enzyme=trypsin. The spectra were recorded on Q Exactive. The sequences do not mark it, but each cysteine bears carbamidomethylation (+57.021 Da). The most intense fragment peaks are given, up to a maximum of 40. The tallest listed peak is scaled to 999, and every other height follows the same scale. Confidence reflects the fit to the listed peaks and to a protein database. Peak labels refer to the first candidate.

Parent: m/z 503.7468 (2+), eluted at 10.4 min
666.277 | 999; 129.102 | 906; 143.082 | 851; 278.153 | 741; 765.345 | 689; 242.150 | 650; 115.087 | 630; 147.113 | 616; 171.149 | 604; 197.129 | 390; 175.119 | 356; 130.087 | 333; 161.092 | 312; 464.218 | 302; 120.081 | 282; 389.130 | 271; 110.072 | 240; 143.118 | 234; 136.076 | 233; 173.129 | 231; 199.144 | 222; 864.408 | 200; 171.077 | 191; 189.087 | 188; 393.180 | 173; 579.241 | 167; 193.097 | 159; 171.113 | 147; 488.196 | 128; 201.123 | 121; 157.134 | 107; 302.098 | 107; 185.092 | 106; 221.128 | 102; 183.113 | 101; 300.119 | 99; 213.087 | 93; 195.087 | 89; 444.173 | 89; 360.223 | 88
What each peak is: y1 +K at 147.113 | y2 +M at 278.153 | y3 +D at 393.180 | y4 +A at 464.218 | y5 +D at 579.241 | y6 +S at 666.277 | y7 +V at 765.345 | y8 +V at 864.408 | b2 +AA at 143.082 | b3 +V at 242.150 | y1-H2O at 129.102 | y1-NH3 at 130.087 | a2 at 115.087 | int AV-CO at 143.118 | int AV at 171.113 | int VV-CO at 171.149 | int VV at 199.144 | int DAD at 302.098 | int SDAD at 389.130
Top hit: AAVVSDADMK, probability 99%
Modifications: none
Elemental formula: C41H71N11O16S
Mass error: -1.0 ppm
Bonds covered: 8 of 9